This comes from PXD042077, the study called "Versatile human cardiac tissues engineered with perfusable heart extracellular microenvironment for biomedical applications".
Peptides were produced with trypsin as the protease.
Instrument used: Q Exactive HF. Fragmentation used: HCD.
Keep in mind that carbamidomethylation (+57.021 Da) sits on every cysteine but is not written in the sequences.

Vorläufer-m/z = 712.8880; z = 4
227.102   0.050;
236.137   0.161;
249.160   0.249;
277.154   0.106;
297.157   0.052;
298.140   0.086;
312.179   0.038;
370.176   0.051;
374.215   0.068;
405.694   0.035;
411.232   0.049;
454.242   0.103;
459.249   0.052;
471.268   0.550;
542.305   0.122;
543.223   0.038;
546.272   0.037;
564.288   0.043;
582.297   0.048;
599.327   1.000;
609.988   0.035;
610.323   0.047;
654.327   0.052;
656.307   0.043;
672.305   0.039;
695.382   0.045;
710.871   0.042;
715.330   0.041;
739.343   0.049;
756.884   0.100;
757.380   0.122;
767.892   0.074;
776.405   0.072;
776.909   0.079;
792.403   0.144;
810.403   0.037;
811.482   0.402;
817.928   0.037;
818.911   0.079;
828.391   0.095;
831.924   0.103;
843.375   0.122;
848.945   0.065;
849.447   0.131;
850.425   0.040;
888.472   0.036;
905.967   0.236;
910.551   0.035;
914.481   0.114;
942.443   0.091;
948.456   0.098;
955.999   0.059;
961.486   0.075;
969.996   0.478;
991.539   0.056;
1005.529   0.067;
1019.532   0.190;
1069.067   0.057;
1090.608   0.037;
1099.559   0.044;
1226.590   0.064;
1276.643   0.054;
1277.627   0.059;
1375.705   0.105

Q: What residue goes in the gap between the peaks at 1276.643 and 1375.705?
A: The match is valine (V): gap 99.062, residue mass 99.068.

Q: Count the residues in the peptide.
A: Number of residues: 28.

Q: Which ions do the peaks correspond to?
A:
ion	m/z
y4	374.215
y5 +P	471.268
y5++	236.137
y6 +A	542.305
y7 +G	599.327
y9 +VL	811.482
y10 +V	910.551
b2 +YL	277.154
b8	948.456
b12	1276.643
b13 +V	1375.705
b14++ +H	756.884
b15++ +A	792.403
b16++ +I	848.945
b17++ +N	905.967
b18++ +Q	969.996
b19++ +V	1019.532
b20++ +V	1069.067
y5-NH3	454.242
y7-NH3	582.297
y8-NH3	695.382
b18-NH3++	961.486
a2	249.160
internal-GAPA	297.157
b14++ isotope	757.380
b16++ isotope	849.447

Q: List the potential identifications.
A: YLNSFSHVGTGIVHAINQVVLGAPAGAR
Certainty: near certain, 99%
Other contenders: none found